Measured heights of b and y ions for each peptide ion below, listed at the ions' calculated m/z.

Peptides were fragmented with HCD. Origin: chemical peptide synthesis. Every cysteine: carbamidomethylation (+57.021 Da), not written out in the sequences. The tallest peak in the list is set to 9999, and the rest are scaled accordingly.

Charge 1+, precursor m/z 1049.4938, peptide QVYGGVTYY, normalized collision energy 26
peak 228.134 I=2751 b2
peak 345.145 I=1578 y2
peak 391.198 I=2502 b3
peak 446.192 I=2956 y3
peak 448.219 I=788 b4
peak 505.241 I=4375 b5
peak 545.261 I=475 y4
peak 602.282 I=352 y5
peak 604.309 I=9999 b6
peak 659.304 I=1670 y6
peak 705.357 I=7172 b7
peak 822.367 I=7016 y7
peak 868.420 I=5883 b8

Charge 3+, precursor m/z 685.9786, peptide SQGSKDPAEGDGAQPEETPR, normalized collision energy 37
peak 175.119 I=595 y1
peak 216.098 I=2063 b2
peak 272.172 I=1054 y2
peak 273.119 I=395 b3
peak 360.151 I=131 b4
peak 364.682 I=1799 y6²⁺
peak 373.219 I=1200 y3
peak 502.262 I=1604 y4
peak 603.273 I=1018 b6
peak 631.305 I=1323 y5
peak 713.316 I=215 b15²⁺
peak 728.357 I=9999 y6
peak 771.363 I=690 b8
peak 856.416 I=998 y7
peak 900.406 I=544 b9
peak 927.453 I=230 y8
peak 957.427 I=242 b10
peak 984.474 I=609 y9
peak 1099.501 I=202 y10
peak 1129.476 I=207 b12
peak 1156.523 I=338 y11
peak 1200.513 I=352 b13
peak 1285.566 I=247 y12
peak 1453.655 I=222 y14

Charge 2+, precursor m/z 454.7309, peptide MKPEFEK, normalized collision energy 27
peak 147.113 I=359 y1
peak 260.143 I=1081 b2
peak 276.155 I=153 y2
peak 325.163 I=449 y5²⁺
peak 389.211 I=348 y6²⁺
peak 423.224 I=732 y3
peak 552.266 I=179 y4
peak 649.319 I=9999 y5
peak 762.349 I=68 b6
peak 777.414 I=512 y6

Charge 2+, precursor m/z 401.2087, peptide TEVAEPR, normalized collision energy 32
peak 175.119 I=4375 y1
peak 231.098 I=6635 b2
peak 272.172 I=8656 y2
peak 330.166 I=518 b3
peak 401.214 I=3435 y3
peak 472.251 I=5497 y4
peak 571.320 I=9999 y5
peak 700.362 I=1036 y6